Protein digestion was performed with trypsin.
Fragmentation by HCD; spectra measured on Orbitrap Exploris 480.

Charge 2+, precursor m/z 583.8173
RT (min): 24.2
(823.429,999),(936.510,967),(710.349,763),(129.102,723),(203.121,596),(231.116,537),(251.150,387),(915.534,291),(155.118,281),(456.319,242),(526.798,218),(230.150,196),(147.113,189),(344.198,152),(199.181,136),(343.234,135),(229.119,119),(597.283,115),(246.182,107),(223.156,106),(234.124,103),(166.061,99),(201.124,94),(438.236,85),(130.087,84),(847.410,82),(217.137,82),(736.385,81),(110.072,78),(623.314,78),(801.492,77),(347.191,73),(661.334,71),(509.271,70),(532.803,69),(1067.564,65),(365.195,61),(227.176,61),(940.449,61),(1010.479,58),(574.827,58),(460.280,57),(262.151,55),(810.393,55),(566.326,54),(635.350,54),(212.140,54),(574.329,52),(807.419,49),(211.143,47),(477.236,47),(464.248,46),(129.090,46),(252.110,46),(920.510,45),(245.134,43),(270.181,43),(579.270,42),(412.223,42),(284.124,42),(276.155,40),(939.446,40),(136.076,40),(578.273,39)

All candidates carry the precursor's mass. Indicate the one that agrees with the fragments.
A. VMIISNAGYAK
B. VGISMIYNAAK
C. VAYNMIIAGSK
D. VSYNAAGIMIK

A, namely VMIISNAGYAK.

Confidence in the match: 99%
Annotation:
129.102,y1-H2O
130.087,y1-NH3
136.076,immonium Y
147.113,y1
199.181,int II-CO
201.124,y2-NH3
203.121,a2
217.137,int MI-CO
227.176,int II
231.116,b2
245.134,int MI
344.198,b3
412.223,y8^2+
438.236,y4
509.271,y5
623.314,y6
710.349,y7
823.429,y8
936.510,y9
1067.564,y10